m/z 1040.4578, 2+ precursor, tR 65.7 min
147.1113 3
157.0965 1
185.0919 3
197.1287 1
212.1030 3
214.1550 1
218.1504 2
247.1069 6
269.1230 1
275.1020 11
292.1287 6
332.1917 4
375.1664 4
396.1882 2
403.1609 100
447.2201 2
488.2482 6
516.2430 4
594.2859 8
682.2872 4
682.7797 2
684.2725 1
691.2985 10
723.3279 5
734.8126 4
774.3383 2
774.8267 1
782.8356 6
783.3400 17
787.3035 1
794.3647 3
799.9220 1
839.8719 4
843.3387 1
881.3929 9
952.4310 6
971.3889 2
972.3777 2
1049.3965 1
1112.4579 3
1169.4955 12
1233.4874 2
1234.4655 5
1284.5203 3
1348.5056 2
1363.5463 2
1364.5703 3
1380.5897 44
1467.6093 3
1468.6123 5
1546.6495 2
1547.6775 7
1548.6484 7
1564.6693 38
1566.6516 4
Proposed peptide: (pyro)-QYQIPSPNGC(cam)ASAEFDNAK
How sure: confident
Theoretical neutral mass: 2078.9004 Da
Share of listed intensity explained: 78%
Bonds covered: 16 of 18
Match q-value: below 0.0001
Protein's organism: Sordaria macrospora
Measured neutral mass: 2078.901 Da
Stretches of unproven order: Q1-Y2, P7-N8
Fragment matches: b3 = 403.1609; y13 = 1380.5897; y15 = 1564.6693; y11 = 1169.4955; b2 = 275.1020; y8 = 881.3929; y5 = 594.2859; a4 = 488.2482; y9 = 952.4310; y15^2 = 782.8356; a2 = 247.1069; int. YQ = 292.1287; y6 = 723.3279; b14-H2O = 1468.6123; y3 = 332.1917; b4 = 516.2430; a3 = 375.1664; y13-NH3^2 = 682.2872; int. PN = 212.1030; int. PS = 185.0919; y1 = 147.1113; y14 = 1467.6093; y7 = 794.3647; y10 = 1112.4579; int. PSPN = 396.1882; y4 = 447.2201; y15-H2O = 1546.6495; y13-NH3 = 1363.5463; y2 = 218.1504; int. PNG = 269.1230; int. PS-CO = 157.0965

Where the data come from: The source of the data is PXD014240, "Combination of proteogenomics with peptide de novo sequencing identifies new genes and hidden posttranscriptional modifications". Source organism: Sordaria macrospora. Conditions of this sample: strain: R19027 (wild type); genotype: wild type; genome: PRJNA391581; material: mycelium; time: 7 days; medium: BMM liquid medium; method: trypsin digestion, pH 8. Digestion protease: trypsin.